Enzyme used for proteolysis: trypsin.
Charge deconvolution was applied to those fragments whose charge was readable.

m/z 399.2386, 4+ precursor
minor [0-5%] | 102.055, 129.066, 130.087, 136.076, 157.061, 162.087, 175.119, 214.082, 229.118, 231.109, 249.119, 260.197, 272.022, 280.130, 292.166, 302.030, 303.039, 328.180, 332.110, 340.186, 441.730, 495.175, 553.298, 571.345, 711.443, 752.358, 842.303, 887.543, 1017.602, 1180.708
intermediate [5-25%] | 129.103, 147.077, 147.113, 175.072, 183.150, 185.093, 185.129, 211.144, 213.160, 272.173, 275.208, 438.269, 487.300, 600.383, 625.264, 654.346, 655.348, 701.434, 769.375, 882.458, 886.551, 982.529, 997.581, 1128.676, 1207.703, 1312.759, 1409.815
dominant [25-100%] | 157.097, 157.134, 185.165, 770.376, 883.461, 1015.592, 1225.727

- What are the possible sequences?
  ALPSPIEK[+57.0215]TISKPR [strong, 90%]

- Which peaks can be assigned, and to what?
  m/z 175.119: y1
m/z 272.173: y2
m/z 487.300: y4
m/z 600.383: y5
m/z 701.434: y6
m/z 886.551: y7
m/z 1015.592: y8
m/z 1128.676: y9
m/z 1225.727: y10
m/z 1312.759: y11
m/z 1409.815: y12
m/z 185.129: b2
m/z 997.581: y8-H2O
m/z 157.134: a2
m/z 157.097: int. PS-CO
m/z 183.150: int. LP-CO
m/z 185.093: int. PS
m/z 211.144: int. LP
m/z 340.186: int. PIE
m/z 102.055: Imm-E